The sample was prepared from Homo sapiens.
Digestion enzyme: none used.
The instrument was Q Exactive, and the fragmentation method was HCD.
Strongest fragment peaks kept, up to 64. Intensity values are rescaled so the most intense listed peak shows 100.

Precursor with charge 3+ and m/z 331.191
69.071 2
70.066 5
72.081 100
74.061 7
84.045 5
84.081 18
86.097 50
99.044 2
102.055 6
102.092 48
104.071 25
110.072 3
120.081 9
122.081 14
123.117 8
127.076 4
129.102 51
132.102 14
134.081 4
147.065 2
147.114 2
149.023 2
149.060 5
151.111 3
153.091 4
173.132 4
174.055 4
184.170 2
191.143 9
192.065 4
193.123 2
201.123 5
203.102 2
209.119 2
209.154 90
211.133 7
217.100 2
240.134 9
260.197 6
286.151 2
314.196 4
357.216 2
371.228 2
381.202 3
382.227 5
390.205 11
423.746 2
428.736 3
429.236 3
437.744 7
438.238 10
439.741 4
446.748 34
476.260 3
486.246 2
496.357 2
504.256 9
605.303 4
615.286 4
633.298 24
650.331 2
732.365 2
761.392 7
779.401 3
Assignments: 72.081 = V immonium, 84.045 = E-H2O immonium, 84.081 = K-NH3 immonium, 86.097 = L/I immonium, 102.055 = E immonium, 120.081 = F immonium, 132.102 = y1, 201.123 = a2, 260.197 = y2, 371.228 = y3-H2O, 382.227 = y6²⁺, 437.744 = y7-H2O²⁺, 438.238 = y7-NH3²⁺, 446.748 = y7²⁺, 504.256 = internal ERFA, 732.365 = b6
Best candidate: VERFAEKL (prob. 0.98)
PTMs: none
Chemical formula: C45H74N12O13
Share of listed intensity explained: 41%
Cleavages seen: 4 of 7
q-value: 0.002
Protein match: Protein BTG3 (BTG3, Q14201)
Precursor neutral mass: 990.551 Da